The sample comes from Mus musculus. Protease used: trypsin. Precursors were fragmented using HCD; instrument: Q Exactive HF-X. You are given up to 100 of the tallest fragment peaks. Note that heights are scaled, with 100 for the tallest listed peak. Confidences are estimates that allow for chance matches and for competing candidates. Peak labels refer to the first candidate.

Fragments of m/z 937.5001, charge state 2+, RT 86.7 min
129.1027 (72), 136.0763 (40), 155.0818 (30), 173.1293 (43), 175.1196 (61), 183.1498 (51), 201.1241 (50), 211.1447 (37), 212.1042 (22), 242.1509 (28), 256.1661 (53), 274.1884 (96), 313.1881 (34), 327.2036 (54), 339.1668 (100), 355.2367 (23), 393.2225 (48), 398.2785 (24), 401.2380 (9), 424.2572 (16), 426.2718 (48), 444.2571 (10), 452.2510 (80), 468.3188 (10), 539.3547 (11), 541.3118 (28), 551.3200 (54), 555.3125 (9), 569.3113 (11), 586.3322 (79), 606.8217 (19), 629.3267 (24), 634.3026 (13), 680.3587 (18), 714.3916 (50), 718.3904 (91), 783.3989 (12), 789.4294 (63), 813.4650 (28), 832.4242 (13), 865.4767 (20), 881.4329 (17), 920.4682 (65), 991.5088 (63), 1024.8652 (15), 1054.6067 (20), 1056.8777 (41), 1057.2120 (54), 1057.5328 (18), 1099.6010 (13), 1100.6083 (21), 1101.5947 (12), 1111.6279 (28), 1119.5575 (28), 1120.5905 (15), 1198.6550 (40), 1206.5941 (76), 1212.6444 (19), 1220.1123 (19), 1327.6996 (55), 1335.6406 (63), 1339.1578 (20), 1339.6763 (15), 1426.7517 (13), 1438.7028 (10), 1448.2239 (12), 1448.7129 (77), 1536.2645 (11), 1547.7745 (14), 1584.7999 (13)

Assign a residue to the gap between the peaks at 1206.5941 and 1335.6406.
The step is 129.0465; glutamate (E) has residue mass 129.0426 and matches it.

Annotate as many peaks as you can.
175.1196 -> y1 +R | 393.2225 -> y3 +AF | 718.3904 -> y6 +PLD | 789.4294 -> y7 +A | 920.4682 -> y8 +M | 991.5088 -> y9 +A | 1119.5575 -> y10 +Q | 1206.5941 -> y11 +S | 1335.6406 -> y12 +E | 1448.7129 -> y13 +L | 1547.7745 -> y14 +V | 256.1661 -> b3 +LAA | 327.2036 -> b4 +A | 426.2718 -> b5 +V | 539.3547 -> b6 +L | 865.4767 -> b9-18 | 398.2785 -> a5 | 242.1509 -> int(AAV) | 313.1881 -> int(AAAV) | 355.2367 -> int(AAVL)

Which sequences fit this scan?
LAAAVLESQAMAPLDAFR (prob. 99%)

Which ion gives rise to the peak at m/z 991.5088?
m/z 991.5088, ion y9, the last 9 residues (AMAPLDAFR), charge 1+.

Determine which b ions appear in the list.
b3, b4, b5 and b6.

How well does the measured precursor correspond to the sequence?
Calculated m/z: 937.4957; error: +4.7 ppm.

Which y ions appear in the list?
y1, y3, y6, y7, y8, y9, y10, y11, y12, y13 and y14.